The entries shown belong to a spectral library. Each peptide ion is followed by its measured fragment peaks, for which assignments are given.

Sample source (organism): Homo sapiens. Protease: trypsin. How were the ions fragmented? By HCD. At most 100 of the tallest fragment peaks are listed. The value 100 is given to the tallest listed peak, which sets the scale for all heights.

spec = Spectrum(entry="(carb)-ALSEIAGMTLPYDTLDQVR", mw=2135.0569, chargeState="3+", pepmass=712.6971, peaks=[(1321.681,4,"y11+ M+1"),(1320.680,3,"y11+"),(1220.639,4,"y10+ M+1"),(1219.630,3,"y10+"),(1182.547,15),(1126.607,3),(1125.603,3),(1106.550,100,"y9+"),(1095.517,6),(1088.541,18,"y9-H2O+"),(1030.527,8,"b10+"),(1012.516,12,"b10-H2O+"),(1009.496,19,"y8+"),(994.506,3),(991.487,5,"y8-H2O+"),(982.430,17),(981.986,4),(932.438,3),(926.493,3),(917.438,9,"b9+"),(913.404,3),(913.031,3),(899.432,21,"b9-H2O+"),(889.452,2,"a9+"),(881.424,4),(859.465,4),(853.390,12),(846.435,39,"y7+"),(838.467,3),(833.365,3),(816.395,7,"b8+"),(784.340,3),(782.354,7),(774.410,12),(773.908,7),(773.405,4),(745.898,3),(733.320,4),(731.408,21,"y6+"),(715.309,6),(689.356,6),(688.855,4),(688.358,4),(651.308,6),(645.339,3),(642.349,6),(630.359,11,"y5+"),(610.824,4),(588.312,4),(585.325,6),(567.313,4),(553.778,45,"y9++"),(544.773,11,"y9-H2O++"),(517.273,24,"y4+"),(514.288,9),(507.267,3),(499.235,7),(496.277,3),(486.293,4),(477.199,5,"int PYDT"),(472.244,5),(471.241,3),(454.232,4),(450.218,4),(428.197,4),(425.240,2),(404.161,5),(402.247,13,"y3+"),(401.204,15,"int SEIA"),(397.246,3),(386.150,8),(383.193,10),(376.151,15,"int PYD"),(355.198,3),(333.123,5),(330.167,13,"int LSE"),(325.187,2),(315.112,8),(312.156,9,"int LSE-H2O"),(303.112,3),(274.188,3,"y2+"),(273.135,2),(272.161,6),(261.123,6,"int PY"),(243.135,6,"int EI"),(233.129,15,"int PY-CO"),(232.076,5),(217.082,8,"int SE"),(215.139,17,"int TL"),(201.124,3,"int LS"),(197.129,3,"int TL-H2O"),(187.145,2,"int TL-CO"),(185.129,20,"int IA"),(175.119,13,"y1+"),(173.129,4,"int LS-CO"),(157.134,28,"int IA-CO"),(143.118,3),(136.076,6,"imm Y"),(129.103,3),(120.081,3)])
Estimated confidence: 99%

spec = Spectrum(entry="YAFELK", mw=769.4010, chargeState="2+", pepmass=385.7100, peaks=[(607.344,37,"y5+"),(536.307,31,"y4+"),(530.332,1),(461.239,1,"int AFEL"),(417.245,1),(390.203,2,"int FEL"),(389.239,7,"y3+"),(371.228,9,"y3-H2O+"),(367.982,1),(348.155,17,"int AFE"),(277.118,15,"int FE"),(260.196,31,"y2+"),(249.123,5,"int FE-CO"),(242.186,4,"y2-H2O+"),(239.095,2),(235.107,10,"b2+"),(225.043,3),(219.113,9,"int AF"),(207.113,42,"a2+"),(191.118,6,"int AF-CO"),(147.113,11,"y1+"),(147.044,5),(136.076,100,"imm Y"),(130.086,6,"y1-NH3+"),(129.102,10,"y1-H2O+"),(120.081,9,"imm F"),(119.049,7)])
Estimated confidence: 90%

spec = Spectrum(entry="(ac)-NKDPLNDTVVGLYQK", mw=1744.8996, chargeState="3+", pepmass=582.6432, peaks=[(1151.622,3),(1039.508,19,"b9+"),(1036.565,6),(1022.487,5,"b9-NH3+"),(1021.499,6,"b9-H2O+"),(971.502,3),(942.482,3),(940.439,16,"b8+"),(922.428,24,"b8-H2O+"),(907.528,14,"y8+"),(905.402,4),(877.505,3),(839.391,15,"b7+"),(829.396,3),(822.364,4,"b7-NH3+"),(806.479,30,"y7+"),(749.407,23),(710.348,16),(707.410,100,"y6+"),(702.404,6),(701.873,3),(693.321,10),(690.382,5,"y6-NH3+"),(658.318,10),(652.865,15),(608.341,90,"y5+"),(596.303,26),(591.316,5,"y5-NH3+"),(587.807,4),(587.320,2),(578.292,3),(576.970,5,"precursor-NH3+++"),(576.637,4,"precursor-H2O+++"),(561.305,3),(551.321,9,"y4+"),(537.264,4),(511.753,5),(511.251,4,"b9-H2O++"),(497.253,5),(488.736,3),(483.220,10),(470.723,8,"b8++"),(461.717,18,"b8-H2O++"),(456.724,3),(454.230,4),(453.704,3),(452.712,4),(443.216,6),(438.236,19,"y3+"),(420.198,8,"b7++"),(415.201,11),(403.199,3),(386.167,27),(379.684,4),(375.207,9),(369.143,3),(368.157,7),(354.209,6,"y6++"),(351.204,3),(344.146,12),(329.662,8),(327.130,8),(326.135,5),(325.189,3,"int PLN"),(316.151,5,"int DTV"),(315.181,3),(310.105,3),(298.155,3),(292.129,10,"int YQ"),(275.172,12,"y2+"),(270.181,4,"int VGL"),(260.197,2),(258.146,7,"y2-NH3+"),(257.161,8,"a2+"),(254.113,3),(253.130,10),(244.093,11),(242.150,4),(233.166,4),(226.119,4),(226.083,4),(216.098,3),(215.141,3),(213.088,3,"int DP"),(201.124,4,"int TV"),(200.139,3),(183.149,5),(178.053,2),(175.119,5),(173.129,6,"int TV-CO"),(171.149,4),(159.092,3),(157.097,3,"int VG"),(147.113,9,"y1+"),(143.118,4),(136.076,17,"imm Y"),(130.086,6,"y1-NH3+"),(129.102,19,"y1-H2O+"),(120.081,13),(102.055,11)])
Estimated confidence: 99%